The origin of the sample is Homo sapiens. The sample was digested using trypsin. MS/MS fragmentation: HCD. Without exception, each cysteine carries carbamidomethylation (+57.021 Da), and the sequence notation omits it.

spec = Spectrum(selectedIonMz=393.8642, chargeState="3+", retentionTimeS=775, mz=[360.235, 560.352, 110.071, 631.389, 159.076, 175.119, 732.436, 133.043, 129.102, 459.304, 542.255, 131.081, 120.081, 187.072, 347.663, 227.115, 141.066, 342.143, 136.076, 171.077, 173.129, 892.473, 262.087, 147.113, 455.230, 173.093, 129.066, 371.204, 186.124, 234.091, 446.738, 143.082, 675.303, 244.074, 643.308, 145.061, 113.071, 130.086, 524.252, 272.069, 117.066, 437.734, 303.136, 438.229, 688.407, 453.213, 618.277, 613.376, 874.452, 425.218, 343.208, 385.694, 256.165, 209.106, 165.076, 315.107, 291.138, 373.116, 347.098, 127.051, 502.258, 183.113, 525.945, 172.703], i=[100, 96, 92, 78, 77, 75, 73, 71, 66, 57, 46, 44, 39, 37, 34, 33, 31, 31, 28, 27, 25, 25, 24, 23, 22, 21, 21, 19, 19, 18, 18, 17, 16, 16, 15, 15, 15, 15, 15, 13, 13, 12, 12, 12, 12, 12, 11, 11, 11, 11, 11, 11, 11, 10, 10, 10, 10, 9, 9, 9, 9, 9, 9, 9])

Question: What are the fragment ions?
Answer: y1 +R 175.119, y3 +GK 360.235, y4 +V 459.304, y5 +T 560.352, y6 +A 631.389, y7 +T 732.436, y8 +C 892.473, y8++ 446.738, b2 +TG 159.076, y3-NH3 343.208, y6-H2O 613.376, y8-H2O 874.452, y8-H2O++ 437.734, y8-NH3++ 438.229, y9-H2O++ 502.258, b2-H2O 141.066, a2 131.081, int. TA 173.093, int. GK 186.124, int. GE 187.072, int. CT-CO 234.091, int. CT-H2O 244.074, int. CT 262.087, imm. C(cam) 133.043

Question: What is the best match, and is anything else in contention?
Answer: TGECTATVGKR
Confidence in the match: 99%

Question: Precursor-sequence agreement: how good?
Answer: Calculated m/z 393.8644 implies an error of -0.5 ppm.